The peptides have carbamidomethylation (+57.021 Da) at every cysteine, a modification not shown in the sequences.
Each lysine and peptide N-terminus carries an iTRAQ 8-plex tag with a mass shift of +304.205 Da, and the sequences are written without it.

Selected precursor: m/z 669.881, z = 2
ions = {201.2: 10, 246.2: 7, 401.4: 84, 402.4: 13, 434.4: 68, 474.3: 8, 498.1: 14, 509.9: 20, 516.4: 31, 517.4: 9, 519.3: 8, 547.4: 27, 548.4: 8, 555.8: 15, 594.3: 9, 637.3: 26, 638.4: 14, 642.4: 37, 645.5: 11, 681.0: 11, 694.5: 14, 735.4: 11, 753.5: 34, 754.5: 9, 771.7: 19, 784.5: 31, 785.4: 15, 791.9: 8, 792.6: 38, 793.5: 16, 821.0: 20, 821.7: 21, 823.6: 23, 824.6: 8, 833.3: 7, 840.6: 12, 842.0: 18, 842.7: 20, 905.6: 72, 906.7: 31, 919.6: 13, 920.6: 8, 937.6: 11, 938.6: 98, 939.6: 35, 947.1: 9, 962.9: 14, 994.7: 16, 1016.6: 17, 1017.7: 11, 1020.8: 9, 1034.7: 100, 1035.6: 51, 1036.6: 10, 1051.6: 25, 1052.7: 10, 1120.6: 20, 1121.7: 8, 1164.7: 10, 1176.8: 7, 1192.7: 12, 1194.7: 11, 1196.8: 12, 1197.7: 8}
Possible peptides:
  ELFEDLLR (99%)
Monoisotopic mass: 1337.7498 Da | Bonds covered: 7 of 7 | Precursor neutral mass: 1337.747 Da | Stretches of unproven order: none
Peak assignments:
y_3 401.4
y_3+i 402.4
b_1 434.4
y_4 516.4
y_4+i 517.4
b_2 547.4
b_2+i 548.4
y_5 645.5
b_3 694.5
y_6 792.6
y_6+i 793.5
b_4 823.6
b_4+i 824.6
y_7 905.6
y_7+i 906.7
b_5 938.6
b_5+i 939.6
b_6 1051.6
b_6+i 1052.7
b_7 1164.7

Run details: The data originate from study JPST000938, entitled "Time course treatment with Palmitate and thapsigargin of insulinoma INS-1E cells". The sample originates from Rattus rattus. The sample: material: INS-1E insulinoma cells; strain: INS-1E. Protein cleavage by trypsin. Acquisition: CID on LTQ Orbitrap Velos. Fragment masses are of low resolution, good to about 0.5 m/z.